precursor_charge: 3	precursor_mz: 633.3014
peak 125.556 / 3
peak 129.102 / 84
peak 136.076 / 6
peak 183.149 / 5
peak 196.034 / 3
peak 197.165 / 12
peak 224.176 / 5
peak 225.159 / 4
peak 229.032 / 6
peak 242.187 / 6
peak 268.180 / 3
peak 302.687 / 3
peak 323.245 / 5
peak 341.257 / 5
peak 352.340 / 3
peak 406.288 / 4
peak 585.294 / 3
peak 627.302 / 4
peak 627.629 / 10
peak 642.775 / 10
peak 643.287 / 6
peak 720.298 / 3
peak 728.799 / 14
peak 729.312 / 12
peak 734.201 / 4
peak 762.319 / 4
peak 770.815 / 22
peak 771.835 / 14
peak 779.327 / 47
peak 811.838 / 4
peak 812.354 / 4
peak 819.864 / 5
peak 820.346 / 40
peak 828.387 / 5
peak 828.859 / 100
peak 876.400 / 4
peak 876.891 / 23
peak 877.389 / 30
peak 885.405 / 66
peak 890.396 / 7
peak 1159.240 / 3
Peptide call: KLVTGDRNNSSC(cam)RNYN, 90%
Modified residues: carbamidomethylation on C12
Precursor mass error: -1.9 ppm
Cleavages seen: 5 of 15
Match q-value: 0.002
Stretches of unproven order: G5-D6, R7-N16
Marked peaks:
136.076,immonium Y
224.176,b2-H2O
225.159,b2-NH3
242.187,b2
323.245,b3-H2O
341.257,b3
627.302,prec-H2O+++
627.629,prec-NH3+++
642.775,y10++
720.298,y12-NH3++
728.799,y12++
770.815,y13-NH3++
779.327,y13++
819.864,y14-H2O++
820.346,y14-NH3++
828.859,y14++
876.400,y15-H2O++
876.891,y15-NH3++
877.389,y15-NH3++ iso1
885.405,y15++

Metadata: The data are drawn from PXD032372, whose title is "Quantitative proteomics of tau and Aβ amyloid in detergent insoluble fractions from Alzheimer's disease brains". The sample comes from Homo sapiens. Sample details: material: frontal cortex; clinical group: Alzheimer's disease. Protease for the digest: Lys-N. How were the spectra acquired? On Orbitrap Eclipse, using HCD.